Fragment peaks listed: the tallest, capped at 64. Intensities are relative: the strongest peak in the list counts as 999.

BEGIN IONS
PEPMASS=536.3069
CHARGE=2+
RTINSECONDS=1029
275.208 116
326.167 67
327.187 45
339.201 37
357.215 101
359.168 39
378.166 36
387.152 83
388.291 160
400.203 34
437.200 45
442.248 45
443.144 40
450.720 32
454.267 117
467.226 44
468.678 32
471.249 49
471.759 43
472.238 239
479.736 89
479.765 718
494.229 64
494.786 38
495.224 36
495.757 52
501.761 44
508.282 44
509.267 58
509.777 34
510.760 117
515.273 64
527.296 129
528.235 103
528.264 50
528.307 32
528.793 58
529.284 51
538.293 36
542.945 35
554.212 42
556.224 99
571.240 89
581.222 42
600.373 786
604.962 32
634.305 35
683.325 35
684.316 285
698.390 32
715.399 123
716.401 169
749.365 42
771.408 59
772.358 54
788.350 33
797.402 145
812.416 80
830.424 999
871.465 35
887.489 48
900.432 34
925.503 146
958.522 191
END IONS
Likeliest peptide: LKDDPDLKK (99%)
Modified residues: none
Molecular formula: C47H82N12O16
Monoisotopic mass: 1070.5972 Da
Share of listed intensity explained: 65%
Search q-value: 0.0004
Residues the ladder does not order: P5-D6
Peak assignments: 275.208 -> y2, 339.201 -> b3-H2O, 357.215 -> b3, 388.291 -> y3, 443.144 -> int DDPD, 454.267 -> int PDLK, 471.249 -> y8-NH3²⁺, 472.238 -> b4, 479.765 -> y8²⁺, 527.296 -> precursor-H2O²⁺, 600.373 -> y5, 684.316 -> b6, 715.399 -> y6, 797.402 -> b7, 812.416 -> y7-H2O, 830.424 -> y7, 925.503 -> b8, 958.522 -> y8

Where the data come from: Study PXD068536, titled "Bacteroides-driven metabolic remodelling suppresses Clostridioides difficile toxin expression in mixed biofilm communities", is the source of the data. This one is from Phocaeicola dorei CL02T00C15. The study asks how Bacteroides species change Clostridioides difficile toxin expression in mixed biofilms. Proteomics compares Phocaeicola (Bacteroides) dorei biofilms grown alone with biofilms co-cultured with C. difficile, three biological replicates each. The protease here was trypsin. What were the spectra measured on? timsTOF Pro.